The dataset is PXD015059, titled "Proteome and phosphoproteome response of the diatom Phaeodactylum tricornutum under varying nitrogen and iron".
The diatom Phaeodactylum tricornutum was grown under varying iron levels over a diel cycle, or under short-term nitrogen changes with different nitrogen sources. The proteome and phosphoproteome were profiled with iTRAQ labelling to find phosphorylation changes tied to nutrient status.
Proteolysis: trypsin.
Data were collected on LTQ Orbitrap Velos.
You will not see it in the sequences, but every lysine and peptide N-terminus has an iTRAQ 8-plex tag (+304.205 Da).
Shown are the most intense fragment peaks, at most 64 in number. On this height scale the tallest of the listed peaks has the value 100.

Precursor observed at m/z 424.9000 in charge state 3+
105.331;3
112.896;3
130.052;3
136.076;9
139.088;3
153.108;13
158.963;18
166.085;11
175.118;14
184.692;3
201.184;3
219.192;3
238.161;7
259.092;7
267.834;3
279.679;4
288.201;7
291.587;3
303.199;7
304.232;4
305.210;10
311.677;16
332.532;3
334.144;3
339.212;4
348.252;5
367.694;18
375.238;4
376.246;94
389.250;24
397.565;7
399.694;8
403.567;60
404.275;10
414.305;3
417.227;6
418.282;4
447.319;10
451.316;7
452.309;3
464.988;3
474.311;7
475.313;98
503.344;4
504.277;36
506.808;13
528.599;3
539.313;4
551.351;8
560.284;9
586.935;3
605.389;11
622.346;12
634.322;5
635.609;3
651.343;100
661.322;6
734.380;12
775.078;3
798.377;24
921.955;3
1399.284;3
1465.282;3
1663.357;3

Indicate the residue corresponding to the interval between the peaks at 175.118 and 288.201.
The observed gap, 113.083, agrees with the residue mass of leucine or isoleucine (L/I), 113.084.

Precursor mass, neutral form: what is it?
In daltons, 1271.678, from (m/z − 1.00728) × 3.

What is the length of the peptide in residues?
8 residues.

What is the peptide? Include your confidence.
AVM(ox)FDTLR (very high, 99%)

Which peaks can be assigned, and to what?
y1 175.118 | y2 288.201 | whole tag 305.210 | a1 348.252 | y6-CH4SO^2 367.694 | b1 376.246 | y3 389.250 | y6^2 399.694 | parent-CH4SO^3 403.567 | a2 447.319 | b2 475.313 | y4 504.277 | b3 622.346 | y5-NH3 634.322 | y5 651.343 | y6-CH4SO 734.380 | y6 798.377

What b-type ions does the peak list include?
b1, b2 and b3.

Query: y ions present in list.
y1, y2, y3, y4, y5 and y6.

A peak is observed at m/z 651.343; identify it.
The signal at m/z 651.343 corresponds to y5, namely the last 5 residues (FDTLR), charge 1+.